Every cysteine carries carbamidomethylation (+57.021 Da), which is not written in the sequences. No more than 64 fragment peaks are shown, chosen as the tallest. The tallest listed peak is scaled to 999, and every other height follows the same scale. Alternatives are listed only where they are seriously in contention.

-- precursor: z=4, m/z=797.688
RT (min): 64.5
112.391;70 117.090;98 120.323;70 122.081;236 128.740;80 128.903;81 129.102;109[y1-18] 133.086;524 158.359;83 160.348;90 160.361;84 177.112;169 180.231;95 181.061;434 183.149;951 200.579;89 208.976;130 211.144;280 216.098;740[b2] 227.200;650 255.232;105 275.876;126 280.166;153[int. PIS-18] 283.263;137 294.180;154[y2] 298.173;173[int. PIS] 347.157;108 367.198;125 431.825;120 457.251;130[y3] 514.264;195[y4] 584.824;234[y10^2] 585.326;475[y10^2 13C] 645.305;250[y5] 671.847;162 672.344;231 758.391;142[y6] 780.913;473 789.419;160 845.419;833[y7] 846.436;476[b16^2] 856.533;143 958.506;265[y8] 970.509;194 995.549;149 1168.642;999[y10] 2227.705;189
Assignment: SQPISSPVILQFGHAETLLPLLSLMGYFK isolated at M+1
Est. probability: 0.90
Alternative assignments: none close
PTMs: none
Molecular formula: C150H236N34O40S
Theoretical neutral mass: 3185.7199 Da
Intensity explained: 45%
Bond coverage: 10 of 28
Protein match: Multiple inositol polyphosphate phosphatase 1 (MINPP1, Q9UNW1)
Species: Homo sapiens
Measured neutral mass: 3186.723 Da (M+1 peak)
Stretches of unproven order: S1-Q2, P3-E16, T17-L19, P20-L21, F28-K29

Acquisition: The sample was sourced from Homo sapiens. Proteins were digested with trypsin. Acquired with HCD fragmentation.